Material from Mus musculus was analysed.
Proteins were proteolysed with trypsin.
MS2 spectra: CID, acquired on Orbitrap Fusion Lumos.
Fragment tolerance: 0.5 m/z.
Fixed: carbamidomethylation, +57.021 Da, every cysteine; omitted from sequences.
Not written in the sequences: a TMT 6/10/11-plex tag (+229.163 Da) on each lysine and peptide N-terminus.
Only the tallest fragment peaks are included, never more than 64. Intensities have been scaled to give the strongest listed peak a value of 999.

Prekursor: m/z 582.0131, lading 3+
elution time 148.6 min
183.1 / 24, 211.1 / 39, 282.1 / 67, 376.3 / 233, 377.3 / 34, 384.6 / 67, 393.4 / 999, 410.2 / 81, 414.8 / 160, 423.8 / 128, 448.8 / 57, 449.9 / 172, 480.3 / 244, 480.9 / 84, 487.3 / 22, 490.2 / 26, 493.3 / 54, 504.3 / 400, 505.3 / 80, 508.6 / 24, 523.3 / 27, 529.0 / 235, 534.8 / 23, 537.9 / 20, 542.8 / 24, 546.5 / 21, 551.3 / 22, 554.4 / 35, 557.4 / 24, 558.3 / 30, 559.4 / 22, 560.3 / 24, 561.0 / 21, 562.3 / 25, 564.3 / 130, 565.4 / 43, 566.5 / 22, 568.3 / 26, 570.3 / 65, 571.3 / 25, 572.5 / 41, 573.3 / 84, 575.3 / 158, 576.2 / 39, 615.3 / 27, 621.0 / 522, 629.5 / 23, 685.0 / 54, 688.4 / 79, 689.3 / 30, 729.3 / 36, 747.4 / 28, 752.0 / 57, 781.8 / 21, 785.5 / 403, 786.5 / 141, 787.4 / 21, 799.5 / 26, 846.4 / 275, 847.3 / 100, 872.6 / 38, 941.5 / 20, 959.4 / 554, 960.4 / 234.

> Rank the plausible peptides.
VSDESVLPLAQK
Reliability: firm
Alternatives: none

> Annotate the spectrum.
y1 (376.3); y1 isotope (377.3); y5^2 (393.4); b6-18^2 (414.8); b6^2 (423.8); y6^2 (449.9); b7^2 (480.3); y2-17 (487.3); y2 (504.3); y2 isotope (505.3); b8^2 (529.0); y8^2 (542.8); y3-17 (558.3); y3 (575.3); y3 isotope (576.2); b10^2 (621.0); y4 (688.4); y4 isotope (689.3); b5-18 (729.3); b5 (747.4); y5 (785.5); y5 isotope (786.5); b6 (846.4); b6 isotope (847.3); b7-18 (941.5); b7 (959.4); b7 isotope (960.4)

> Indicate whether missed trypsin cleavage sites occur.
No.

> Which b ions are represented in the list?
b5, b6, b7, b8 and b10.

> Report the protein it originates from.
Apoptotic chromatin condensation inducer in the nucleus (Acin1, Q9JIX8), residues 496 to 507.